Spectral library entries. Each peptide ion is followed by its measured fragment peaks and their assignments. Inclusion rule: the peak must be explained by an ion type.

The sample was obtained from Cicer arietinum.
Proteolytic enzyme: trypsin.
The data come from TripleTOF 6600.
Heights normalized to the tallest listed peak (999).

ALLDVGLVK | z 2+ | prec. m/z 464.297
130.087 : 45 (y1-NH3)
157.134 : 533 (a2)
185.128 : 340 (b2)
229.119 : 39 (internal LD)
246.184 : 52 (y2)
328.185 : 26 (internal LDV)
359.269 : 39 (y3)
385.207 : 104 (internal LDVG)
413.240 : 29 (b4)
416.283 : 84 (y4)
428.783 : 26 (y8²⁺)
515.357 : 207 (y5)
630.381 : 430 (y6)
743.464 : 999 (y7)
856.554 : 58 (y8)
P(correct): 99%

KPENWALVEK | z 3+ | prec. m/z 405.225
129.102 : 87 (y1-H2O)
147.113 : 91 (y1)
159.092 : 121 (W immonium)
185.164 : 60 (internal LV-CO)
213.159 : 71 (internal LV)
226.154 : 41 (b2)
229.118 : 30 (internal VE)
258.146 : 153 (y2-H2O)
276.156 : 188 (y2)
319.161 : 47 (b5-H2O²⁺)
355.197 : 29 (b3)
375.224 : 298 (y3)
452.214 : 108 (b4-NH3)
469.240 : 108 (b4)
488.308 : 999 (y4)
559.344 : 302 (y5)
627.326 : 154 (a5)
638.294 : 152 (b5-NH3)
655.321 : 400 (b5)
709.330 : 82 (b6-NH3)
726.359 : 271 (b6)
839.443 : 37 (b7)
P(correct): 99%

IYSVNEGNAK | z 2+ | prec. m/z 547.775
136.076 : 143 (Y immonium)
249.160 : 476 (a2)
389.213 : 175 (y4)
518.264 : 95 (y5)
538.776 : 95 (precursor-H2O²⁺)
539.254 : 95 (precursor-NH3²⁺)
632.291 : 190 (y6)
731.369 : 190 (y7)
818.401 : 999 (y8)
963.468 : 48 (y9-H2O)
981.468 : 238 (y9)
P(correct): 95%

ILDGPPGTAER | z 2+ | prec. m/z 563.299
175.118 : 31 (y1)
199.179 : 393 (a2)
227.177 : 170 (b2)
286.147 : 46 (y2-H2O)
315.662 : 31 (y6²⁺)
342.203 : 92 (b3)
364.188 : 123 (y7²⁺)
630.320 : 344 (y6)
710.345 : 46 (y7-NH3)
727.369 : 232 (y7)
751.393 : 31 (b8)
767.368 : 46 (y8-NH3)
784.388 : 711 (y8)
881.401 : 47 (y9-H2O)
899.418 : 999 (y9)
1012.504 : 139 (y10)
P(correct): 99%